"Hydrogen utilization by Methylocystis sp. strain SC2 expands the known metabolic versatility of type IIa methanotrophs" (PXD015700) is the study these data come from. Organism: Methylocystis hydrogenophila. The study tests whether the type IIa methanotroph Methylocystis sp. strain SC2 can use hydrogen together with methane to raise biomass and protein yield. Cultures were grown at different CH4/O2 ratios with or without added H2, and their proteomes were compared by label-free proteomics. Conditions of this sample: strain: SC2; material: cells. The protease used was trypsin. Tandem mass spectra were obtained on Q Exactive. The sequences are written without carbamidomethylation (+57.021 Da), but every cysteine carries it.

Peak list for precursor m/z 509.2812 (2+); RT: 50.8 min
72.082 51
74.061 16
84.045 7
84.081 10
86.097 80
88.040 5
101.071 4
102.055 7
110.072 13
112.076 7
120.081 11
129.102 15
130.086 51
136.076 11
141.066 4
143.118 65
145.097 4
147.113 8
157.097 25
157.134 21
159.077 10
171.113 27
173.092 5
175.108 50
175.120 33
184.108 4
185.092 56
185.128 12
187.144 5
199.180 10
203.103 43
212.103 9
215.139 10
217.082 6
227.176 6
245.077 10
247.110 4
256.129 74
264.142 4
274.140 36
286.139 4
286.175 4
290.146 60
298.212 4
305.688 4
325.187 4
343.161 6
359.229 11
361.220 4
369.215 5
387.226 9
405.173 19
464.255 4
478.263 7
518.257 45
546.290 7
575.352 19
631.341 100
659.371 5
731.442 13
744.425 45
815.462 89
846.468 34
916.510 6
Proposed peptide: TTAILLDDR (prob. 0.99)
Modifications: none | Elemental formula: C43H76N12O16 | Calculated monoisotopic mass: 1016.5502 Da | Intensity explained: 63% | Bond coverage: 8 of 8 | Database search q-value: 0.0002 | Measured neutral mass: 1016.548 Da
Annotated peaks:
ion	m/z
a1	74.061
imm. L/I	86.097
imm. D	88.040
int(TA-CO)	145.097
int(AI-CO)	157.134
int(TA)	173.092
a2	175.108
y1	175.120
b2-H2O	185.092
int(AI)	185.128
int(IL-CO)	199.180
b2	203.103
int(IL)	227.176
b3-H2O	256.129
b3	274.140
int(TAI)	286.175
y2	290.146
int(AIL)	298.212
a4	359.229
b4-H2O	369.215
b4	387.226
y3	405.173
y4	518.257
y5	631.341
y6	744.425
y7	815.462
y8	916.510
Looks chimeric with: AVDGVTLSVR/2 at m/z 508.79, with b2 171.113, b3 286.139, b4 343.161, y3 361.220, y5 575.352, y7 731.442, y8 846.468